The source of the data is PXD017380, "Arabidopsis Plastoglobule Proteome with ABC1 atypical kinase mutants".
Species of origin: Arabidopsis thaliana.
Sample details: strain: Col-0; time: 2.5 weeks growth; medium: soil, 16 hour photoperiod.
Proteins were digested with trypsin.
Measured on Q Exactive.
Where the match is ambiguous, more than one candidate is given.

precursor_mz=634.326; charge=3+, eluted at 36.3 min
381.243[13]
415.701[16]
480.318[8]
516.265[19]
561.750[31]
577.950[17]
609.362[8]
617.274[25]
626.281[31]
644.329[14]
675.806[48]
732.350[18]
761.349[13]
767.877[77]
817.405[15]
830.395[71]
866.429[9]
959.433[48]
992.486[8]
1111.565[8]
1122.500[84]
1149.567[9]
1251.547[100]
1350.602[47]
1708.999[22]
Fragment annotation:
- y4, 516.265
- y5 +Q, 644.329
- y7 +GE, 830.395
- y7++, 415.701
- y8 +E, 959.433
- y9 +Y, 1122.500
- y9++, 561.750
- y10 +E, 1251.547
- y10++, 626.281
- y11 +V, 1350.602
- y11++, 675.806
- y12++ +L, 732.350
- y13++ +A, 767.877
- y14++ +V, 817.405
- y10-H2O++, 617.274
- int. PVALV, 480.318
- int. PVALVE, 609.362
Ranking:
* GLPVALVEYEGEQHGFR | very high, 99%
Mods: none | Theoretical neutral mass: 1899.9479 Da | Explained intensity: 87% | Bond coverage: 10 of 16 | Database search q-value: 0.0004 | Neutral mass: 1899.956 Da | Order not fixed by the main ion series: G1-P3, G11-E12, H14-R17